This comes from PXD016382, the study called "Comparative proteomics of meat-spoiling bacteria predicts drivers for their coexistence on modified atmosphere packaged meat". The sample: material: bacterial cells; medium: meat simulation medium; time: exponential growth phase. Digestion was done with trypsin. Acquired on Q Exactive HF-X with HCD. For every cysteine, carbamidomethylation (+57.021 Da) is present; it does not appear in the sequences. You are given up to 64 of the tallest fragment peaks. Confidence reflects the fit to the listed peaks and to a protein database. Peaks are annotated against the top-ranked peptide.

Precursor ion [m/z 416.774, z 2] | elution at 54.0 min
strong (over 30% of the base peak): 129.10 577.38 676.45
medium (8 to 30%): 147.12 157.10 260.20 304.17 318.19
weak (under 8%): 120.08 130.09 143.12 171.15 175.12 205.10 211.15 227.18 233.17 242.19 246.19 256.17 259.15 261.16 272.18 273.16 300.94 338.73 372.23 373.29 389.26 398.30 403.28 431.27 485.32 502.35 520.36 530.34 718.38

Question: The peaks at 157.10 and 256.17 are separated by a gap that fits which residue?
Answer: The spacing of 99.07 matches valine (V), whose residue mass is 99.07.

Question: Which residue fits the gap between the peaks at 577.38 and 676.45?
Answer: Measured gap 99.07 versus residue mass 99.07: a match to valine (V).

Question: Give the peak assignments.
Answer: 147.12 y1, 260.20 y2, 373.29 y3, 520.36 y4, 577.38 y5, 676.45 y6, 338.73 y6^2, 157.10 b2, 256.17 b3, 130.09 y1-17, 242.19 y2-18, 502.35 y4-18, 129.10 a2, 205.10 internal GF, 227.18 internal LL, 233.17 internal FL-28, 261.16 internal FL, 304.17 internal VGF, 318.19 internal GFL, 431.27 internal GFLL, 120.08 imm F

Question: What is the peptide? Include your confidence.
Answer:
  GVVGFLLK: 99%

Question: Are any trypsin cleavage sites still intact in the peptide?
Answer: No site was missed.

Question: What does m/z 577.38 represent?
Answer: At m/z 577.38 the ion is y5, which denotes the last 5 residues (GFLLK), charge 1+.

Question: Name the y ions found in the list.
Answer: y1, y2, y3, y4, y5 and y6.